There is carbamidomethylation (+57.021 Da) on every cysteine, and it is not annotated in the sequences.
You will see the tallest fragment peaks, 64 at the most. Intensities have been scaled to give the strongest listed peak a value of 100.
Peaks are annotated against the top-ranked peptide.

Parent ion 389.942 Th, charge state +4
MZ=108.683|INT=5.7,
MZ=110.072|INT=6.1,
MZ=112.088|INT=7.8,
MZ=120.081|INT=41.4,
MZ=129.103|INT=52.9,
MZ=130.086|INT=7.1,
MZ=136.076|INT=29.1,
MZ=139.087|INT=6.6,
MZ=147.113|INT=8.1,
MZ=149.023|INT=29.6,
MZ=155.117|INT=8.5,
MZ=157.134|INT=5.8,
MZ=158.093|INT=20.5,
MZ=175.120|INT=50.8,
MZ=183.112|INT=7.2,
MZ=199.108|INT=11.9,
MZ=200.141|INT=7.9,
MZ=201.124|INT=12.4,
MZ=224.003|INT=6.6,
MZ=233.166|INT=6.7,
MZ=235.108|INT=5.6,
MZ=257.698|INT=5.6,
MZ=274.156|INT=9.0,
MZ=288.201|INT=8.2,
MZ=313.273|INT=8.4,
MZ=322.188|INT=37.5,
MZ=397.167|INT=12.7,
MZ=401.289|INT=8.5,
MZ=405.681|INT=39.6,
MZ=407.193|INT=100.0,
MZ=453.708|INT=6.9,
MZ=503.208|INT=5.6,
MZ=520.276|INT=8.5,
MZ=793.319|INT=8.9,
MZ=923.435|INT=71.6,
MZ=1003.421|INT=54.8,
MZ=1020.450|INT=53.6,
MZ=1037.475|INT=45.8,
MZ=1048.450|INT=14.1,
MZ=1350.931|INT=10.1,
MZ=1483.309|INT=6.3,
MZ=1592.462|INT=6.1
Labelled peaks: y1 +R = 175.120, y2 +F = 322.188, y4²⁺ +PQ = 274.156, b2 +KA = 200.141, b8 = 923.435, y1-NH3 = 158.093, b2-NH3 = 183.112, b8-NH3²⁺ = 453.708, imm(R-NH3) = 112.088, imm(F) = 120.081
Putative peptide: KAWTM(ox)TTSSPQFR (fairly confident)
Mods: oxidation on M5
Backbone bonds with an ion: 5 of 12
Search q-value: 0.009
Organism: Verticillium dahliae
Observed mass: 1555.739 Da
Order taken from the database: K1-A2, W3-S8, P10-Q11

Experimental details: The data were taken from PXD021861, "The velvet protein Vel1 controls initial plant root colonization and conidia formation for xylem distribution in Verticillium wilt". The material is from Verticillium dahliae JR2. Enzyme used for proteolysis: trypsin. Acquired on Q Exactive HF. Peaks come from MaxQuant's processed lists, in which most multiply charged fragments are given as 1+.